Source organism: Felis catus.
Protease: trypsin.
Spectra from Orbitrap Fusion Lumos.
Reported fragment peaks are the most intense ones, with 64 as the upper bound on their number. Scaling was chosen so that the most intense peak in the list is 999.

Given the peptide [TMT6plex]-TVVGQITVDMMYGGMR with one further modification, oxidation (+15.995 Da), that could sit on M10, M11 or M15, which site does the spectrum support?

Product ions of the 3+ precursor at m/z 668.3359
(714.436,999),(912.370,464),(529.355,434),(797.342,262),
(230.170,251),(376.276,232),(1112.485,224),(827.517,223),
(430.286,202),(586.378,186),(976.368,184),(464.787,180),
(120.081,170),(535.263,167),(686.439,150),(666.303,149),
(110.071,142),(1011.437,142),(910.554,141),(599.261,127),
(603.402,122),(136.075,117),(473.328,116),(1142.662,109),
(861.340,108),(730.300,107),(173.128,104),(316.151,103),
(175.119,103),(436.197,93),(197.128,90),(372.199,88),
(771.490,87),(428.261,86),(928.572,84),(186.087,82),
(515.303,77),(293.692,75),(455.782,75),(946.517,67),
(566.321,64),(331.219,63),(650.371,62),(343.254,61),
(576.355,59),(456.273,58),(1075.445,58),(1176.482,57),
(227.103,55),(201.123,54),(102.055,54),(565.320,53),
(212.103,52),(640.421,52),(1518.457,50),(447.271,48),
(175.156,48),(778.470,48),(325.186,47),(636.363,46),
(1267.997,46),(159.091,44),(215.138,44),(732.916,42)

The modified residue is M15: [TMT6plex]-TVVGQITVDMMYGGM[Oxidation]R. A modification at M15 accounts for y4 at 436.197 and y5 at 599.261, whereas one at M11 does not. y4 at 436.197, y5 at 599.261 and y6 at 730.300 can be matched with the modification on M15, but not with it on M10.

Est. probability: 99%
Interpreted peaks: 714.436 (b5), 912.370 (y8-CH4SO), 529.355 (b3), 797.342 (y7-CH4SO), 230.170 (whole tag), 1112.485 (y10-CH4SO), 827.517 (b6), 430.286 (b2), 586.378 (b4), 976.368 (y8), 535.263 (y5-CH4SO), 686.439 (a5), 666.303 (y6-CH4SO), 1011.437 (y9-CH4SO), 910.554 (b7-H2O), 599.261 (y5), 136.075 (imm Y), 1142.662 (b9), 861.340 (y7), 730.300 (y6), 173.128 (int. TV-CO), 316.151 (int. TVD), 175.119 (y1), 436.197 (y4), 197.128 (int. IT-H2O), 372.199 (y4-CH4SO), 928.572 (b7), 186.087 (int. GQ), 331.219 (b1), 1075.445 (y9), 1176.482 (y10), 201.123 (int. TV), 215.138 (int. IT)